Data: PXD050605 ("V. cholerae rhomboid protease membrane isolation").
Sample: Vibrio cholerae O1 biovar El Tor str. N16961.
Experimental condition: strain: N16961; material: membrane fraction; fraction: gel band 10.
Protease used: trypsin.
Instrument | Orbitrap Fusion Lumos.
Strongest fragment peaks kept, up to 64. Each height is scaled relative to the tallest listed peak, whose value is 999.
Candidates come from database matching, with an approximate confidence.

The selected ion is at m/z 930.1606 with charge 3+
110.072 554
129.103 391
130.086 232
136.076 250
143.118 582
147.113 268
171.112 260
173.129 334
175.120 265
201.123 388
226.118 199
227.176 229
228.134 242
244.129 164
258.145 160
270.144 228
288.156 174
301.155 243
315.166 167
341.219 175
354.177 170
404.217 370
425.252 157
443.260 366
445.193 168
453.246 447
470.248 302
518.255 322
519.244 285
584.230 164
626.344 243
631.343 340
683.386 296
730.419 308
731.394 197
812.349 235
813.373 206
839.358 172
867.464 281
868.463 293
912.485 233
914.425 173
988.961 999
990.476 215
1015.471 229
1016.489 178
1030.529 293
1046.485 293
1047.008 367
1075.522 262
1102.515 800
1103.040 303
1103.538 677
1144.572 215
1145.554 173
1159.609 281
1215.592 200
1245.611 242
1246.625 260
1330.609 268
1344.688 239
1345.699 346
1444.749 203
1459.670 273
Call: GLGSGVIINADKGYVVTNYHVINGAEK - 0.99
Mods: none | Precursor error: +1.6 ppm | Intensity explained: 43% | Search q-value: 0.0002 | Precursor neutral mass: 2787.460 Da
Assigned peaks: {"110.072": "Imm-H", "129.103": "y1-H2O", "130.086": "y1-NH3", "136.076": "Imm-Y", "143.118": "a2", "147.113": "y1", "171.112": "b2", "226.118": "internal-SGV-H2O", "228.134": "b3", "244.129": "internal-SGV", "258.145": "y2-H2O", "315.166": "b4", "341.219": "internal-IIN", "354.177": "b5-H2O", "404.217": "y4", "453.246": "b6-H2O", "518.255": "y5", "631.343": "y6", "730.419": "y7", "867.464": "y8", "868.463": "y8 iso1", "1030.529": "y9", "1144.572": "y10", "1159.609": "y21++", "1245.611": "y11", "1246.625": "y11 iso1", "1344.688": "y12", "1345.699": "b14"}